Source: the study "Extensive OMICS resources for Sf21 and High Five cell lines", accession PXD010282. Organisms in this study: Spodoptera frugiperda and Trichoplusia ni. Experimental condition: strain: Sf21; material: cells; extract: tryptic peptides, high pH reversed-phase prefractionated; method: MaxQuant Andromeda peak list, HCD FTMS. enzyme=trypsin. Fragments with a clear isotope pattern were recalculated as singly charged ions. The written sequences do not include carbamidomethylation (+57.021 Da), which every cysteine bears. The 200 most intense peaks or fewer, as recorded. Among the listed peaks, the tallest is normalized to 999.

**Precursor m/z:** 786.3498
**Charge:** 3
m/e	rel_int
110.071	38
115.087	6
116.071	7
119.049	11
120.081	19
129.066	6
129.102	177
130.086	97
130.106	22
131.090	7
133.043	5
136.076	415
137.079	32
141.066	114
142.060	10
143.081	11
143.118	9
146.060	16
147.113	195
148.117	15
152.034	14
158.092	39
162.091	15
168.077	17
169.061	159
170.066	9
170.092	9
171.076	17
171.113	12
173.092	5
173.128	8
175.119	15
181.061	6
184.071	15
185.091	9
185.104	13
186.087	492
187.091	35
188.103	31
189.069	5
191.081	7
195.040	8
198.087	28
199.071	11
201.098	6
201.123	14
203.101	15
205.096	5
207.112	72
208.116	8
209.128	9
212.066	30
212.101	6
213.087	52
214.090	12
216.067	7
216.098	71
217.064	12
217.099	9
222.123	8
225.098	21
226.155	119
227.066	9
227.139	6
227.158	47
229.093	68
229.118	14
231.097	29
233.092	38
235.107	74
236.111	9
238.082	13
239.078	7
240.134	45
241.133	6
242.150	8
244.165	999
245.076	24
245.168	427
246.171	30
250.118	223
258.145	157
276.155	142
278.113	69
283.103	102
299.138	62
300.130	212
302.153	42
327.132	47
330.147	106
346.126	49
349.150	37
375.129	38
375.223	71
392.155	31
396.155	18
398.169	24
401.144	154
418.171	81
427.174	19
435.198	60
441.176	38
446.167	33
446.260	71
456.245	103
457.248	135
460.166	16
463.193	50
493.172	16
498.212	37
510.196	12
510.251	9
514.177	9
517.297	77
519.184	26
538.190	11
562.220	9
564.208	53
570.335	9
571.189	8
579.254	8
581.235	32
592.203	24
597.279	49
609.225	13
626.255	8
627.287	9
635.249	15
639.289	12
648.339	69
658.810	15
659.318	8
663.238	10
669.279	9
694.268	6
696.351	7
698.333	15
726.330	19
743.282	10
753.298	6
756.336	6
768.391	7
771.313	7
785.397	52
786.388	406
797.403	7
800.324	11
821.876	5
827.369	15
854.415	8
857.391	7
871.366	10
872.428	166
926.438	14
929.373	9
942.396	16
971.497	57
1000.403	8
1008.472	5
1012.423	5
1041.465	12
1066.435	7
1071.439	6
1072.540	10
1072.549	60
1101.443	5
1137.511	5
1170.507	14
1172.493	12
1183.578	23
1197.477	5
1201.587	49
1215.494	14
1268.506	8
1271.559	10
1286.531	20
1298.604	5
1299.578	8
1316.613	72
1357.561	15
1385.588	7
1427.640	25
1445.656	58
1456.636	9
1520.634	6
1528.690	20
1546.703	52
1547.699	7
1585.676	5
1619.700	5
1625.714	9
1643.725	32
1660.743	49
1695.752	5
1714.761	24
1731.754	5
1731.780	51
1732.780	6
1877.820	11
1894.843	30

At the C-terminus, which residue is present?
Lysine [K].

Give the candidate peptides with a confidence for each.
ANNYYANTEDETVSHMAAVEK - very strong, 99%

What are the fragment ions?
186.087  b2
136.076  immonium Y
250.118  int(NY-CO)
300.130  b3
147.113  y1
129.102  y1-H2O
872.428  y8
169.061  b2-NH3
258.145  y2-H2O
276.155  y2
283.103  b3-NH3
130.086  y1-NH3
517.297  y5
235.107  int(YA)
1316.613  y12
207.112  int(YA-CO)
375.223  y3
446.260  y4
216.098  int(NT)
648.339  y6
278.113  int(NY)
229.093  int(NN)
299.138  int(YY-CO)
1072.549  y10
435.198  a4
1445.656  y13
971.497  y9
213.087  int(TE-H2O)
1546.703  y14
1731.780  y16
463.193  b4
346.126  int(TED)
1201.587  y11
1660.743  y15
327.132  int(YY)
158.092  a2
441.176  int(NYY)
110.071  immonium H
349.150  int(YAN)
187.091  b2 iso1
446.167  b4-NH3
137.079  immonium Y iso1
1643.725  y15-NH3
392.155  int(NNY)
188.103  int(NT-CO)
1894.843  y17
231.097  int(TE)
198.087  int(NT-H2O)
1427.640  y13-H2O
398.169  int(YYA)
245.076  int(ED)
1714.761  y16-NH3
1183.578  y11-H2O
130.106  y1-H2O iso1
225.098  int(SH)
1528.690  y14-H2O
427.174  int(SHMA)
168.077  b2-H2O
460.166  int(NTED)
148.117  y1 iso1
203.101  int(TE-CO)
658.810  y12²⁺
201.123  int(TV)
229.118  int(VE)
609.225  b5-NH3
171.113  int(AV)
214.090  int(TE-H2O) iso1
1877.820  y17-NH3
143.081  int(AA)
143.118  int(AV-CO)
170.066  b2-NH3 iso1
227.066  int(ED-H2O)
236.111  int(YA) iso1
217.099  int(NT) iso1
626.255  b5
208.116  int(YA-CO) iso1
242.150  int(AAV)
659.318  y12²⁺ iso1
854.415  y8-H2O
173.128  int(TV-CO)
1299.578  y12-NH3
1547.699  y14 iso1
857.391  y16-H2O²⁺
131.090  y1-NH3 iso1
201.098  int(NN-CO)
1732.780  y16 iso1
115.087  int(AA-CO)
821.876  y15-H2O²⁺
1298.604  y12-H2O

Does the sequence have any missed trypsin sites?
Zero missed sites.

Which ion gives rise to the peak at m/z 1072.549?
Peak at m/z 1072.549, assigned y10: the last 10 residues (TVSHMAAVEK), charge 1+.